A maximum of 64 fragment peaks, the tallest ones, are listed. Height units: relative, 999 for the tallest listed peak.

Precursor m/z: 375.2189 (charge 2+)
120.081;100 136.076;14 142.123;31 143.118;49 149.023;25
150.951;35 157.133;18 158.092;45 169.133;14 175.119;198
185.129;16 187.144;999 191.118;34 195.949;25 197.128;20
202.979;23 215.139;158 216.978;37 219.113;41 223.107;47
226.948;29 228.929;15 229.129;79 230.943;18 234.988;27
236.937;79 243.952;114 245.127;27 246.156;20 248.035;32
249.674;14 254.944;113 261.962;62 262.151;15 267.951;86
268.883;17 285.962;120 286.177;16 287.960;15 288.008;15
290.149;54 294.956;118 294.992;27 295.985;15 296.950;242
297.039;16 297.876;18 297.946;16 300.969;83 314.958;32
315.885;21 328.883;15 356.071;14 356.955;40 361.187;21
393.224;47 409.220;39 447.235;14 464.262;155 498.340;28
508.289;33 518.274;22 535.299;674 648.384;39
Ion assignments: 175.119 -> y1 +R | 246.156 -> y2 +A | 393.224 -> y3 +F | 464.262 -> y4 +A | 535.299 -> y5 +A | 648.384 -> y6 +L | 215.139 -> b2 +TL | 286.177 -> b3 +A | 158.092 -> y1-17 | 229.129 -> y2-17 | 447.235 -> y4-17 | 518.274 -> y5-17 | 197.128 -> b2-18 | 187.144 -> a2 | 157.133 -> int LA-28 | 185.129 -> int LA | 191.118 -> int AF-28 | 219.113 -> int AF | 290.149 -> int AAF | 361.187 -> int AAFA | 120.081 -> imm F
First choice: TLAAFAR
Posterior probability: 0.99
Competing matches: n/a
Formula: C34H56N10O9; Calculated mass: 748.4232 Da; Precursor error: +0.1 ppm; Matched intensity: 60%; Cleavages seen: 6 of 6; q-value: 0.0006

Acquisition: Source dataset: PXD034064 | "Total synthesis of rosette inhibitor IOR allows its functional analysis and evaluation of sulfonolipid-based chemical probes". The study examines the function and protein binding partners of the bacterial sulfonolipid IOR-1A, an inhibitor of rosette formation in the choanoflagellate Salpingoeca rosetta. Synthetic photoaffinity IOR probes were applied to live cells or lysates of S. rosetta and of the bacteria Algoriphagus machipongonensis and Echinicola pacifica. After UV crosslinking, probe-bound proteins were enriched and identified by chemical proteomics. Peptides were produced with trypsin as the protease.